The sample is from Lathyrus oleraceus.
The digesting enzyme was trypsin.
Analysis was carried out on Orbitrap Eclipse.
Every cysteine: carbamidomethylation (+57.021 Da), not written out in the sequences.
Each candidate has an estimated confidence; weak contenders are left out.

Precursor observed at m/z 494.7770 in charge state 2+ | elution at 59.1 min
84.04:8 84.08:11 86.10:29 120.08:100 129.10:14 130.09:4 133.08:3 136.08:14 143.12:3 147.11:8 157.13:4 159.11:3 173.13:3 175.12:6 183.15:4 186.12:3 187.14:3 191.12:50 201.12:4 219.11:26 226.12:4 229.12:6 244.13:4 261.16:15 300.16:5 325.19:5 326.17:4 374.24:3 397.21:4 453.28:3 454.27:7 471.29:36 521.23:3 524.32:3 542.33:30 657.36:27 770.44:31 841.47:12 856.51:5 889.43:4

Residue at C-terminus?
Lysine (K).

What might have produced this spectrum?
FALDAPLNK
Match probability: 95%

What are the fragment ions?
{"84.08": "imm. K-NH3", "86.10": "imm. L/I", "120.08": "imm. F", "129.10": "y1-H2O", "130.09": "y1-NH3", "147.11": "y1", "191.12": "a2", "201.12": "LD-CO internal", "219.11": "b2", "229.12": "LD internal", "244.13": "y2-NH3", "261.16": "y2", "300.16": "ALD internal", "325.19": "PLN internal", "374.24": "y3", "397.21": "LDAP internal", "453.28": "y4-H2O", "454.27": "y4-NH3", "471.29": "y4", "542.33": "y5", "657.36": "y6", "770.44": "y7", "841.47": "y8"}

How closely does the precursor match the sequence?
The deviation from the calculated m/z of 494.7767 is +0.5 ppm.

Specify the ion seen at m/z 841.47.
m/z 841.47 is y8: the last 8 residues (ALDAPLNK), charge 1+.